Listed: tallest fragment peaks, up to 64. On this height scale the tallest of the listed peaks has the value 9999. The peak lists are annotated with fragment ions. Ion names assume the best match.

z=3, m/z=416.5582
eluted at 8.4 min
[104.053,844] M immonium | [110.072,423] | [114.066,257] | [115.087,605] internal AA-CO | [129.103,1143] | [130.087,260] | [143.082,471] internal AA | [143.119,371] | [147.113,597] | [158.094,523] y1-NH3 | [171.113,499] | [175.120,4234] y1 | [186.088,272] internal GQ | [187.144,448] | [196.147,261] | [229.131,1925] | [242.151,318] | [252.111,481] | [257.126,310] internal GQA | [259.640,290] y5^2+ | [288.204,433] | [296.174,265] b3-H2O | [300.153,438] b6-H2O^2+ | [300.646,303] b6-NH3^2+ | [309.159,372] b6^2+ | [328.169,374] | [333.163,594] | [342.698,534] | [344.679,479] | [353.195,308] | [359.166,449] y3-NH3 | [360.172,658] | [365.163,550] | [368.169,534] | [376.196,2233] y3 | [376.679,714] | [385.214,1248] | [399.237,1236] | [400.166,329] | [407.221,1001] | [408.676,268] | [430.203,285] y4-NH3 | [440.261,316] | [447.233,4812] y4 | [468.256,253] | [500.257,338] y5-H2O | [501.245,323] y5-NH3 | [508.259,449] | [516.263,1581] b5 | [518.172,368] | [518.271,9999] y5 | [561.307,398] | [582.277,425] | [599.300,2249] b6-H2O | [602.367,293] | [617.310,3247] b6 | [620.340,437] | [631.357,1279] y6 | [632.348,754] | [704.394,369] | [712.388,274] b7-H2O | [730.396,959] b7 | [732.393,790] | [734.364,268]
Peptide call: KGQAMTIAANSR (near certain, 99%)
PTMs: none; Elemental formula: C50H90N18O17S; Monoisotopic mass: 1246.6452 Da; Precursor error: +6.1 ppm; Share of listed intensity explained: 63%; Backbone bonds with an ion: 6 of 11; Source protein: Ketose-bisphosphate aldolase (C3Y92_19605, A0A4P6HPT9); Precursor neutral mass: 1246.653 Da

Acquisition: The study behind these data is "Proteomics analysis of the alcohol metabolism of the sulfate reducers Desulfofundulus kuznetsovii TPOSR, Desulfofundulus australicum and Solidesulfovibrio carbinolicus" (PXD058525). The sample: material: cells; genotype: wild type; treatment: electron donor: ethanol; dose: 20 mM; medium: sulfate basal medium with cobalt and vitamin B12; time: mid-exponential phase. Digestion was done with trypsin. Instrument used: Orbitrap Exploris 480. Fragmentation used: HCD.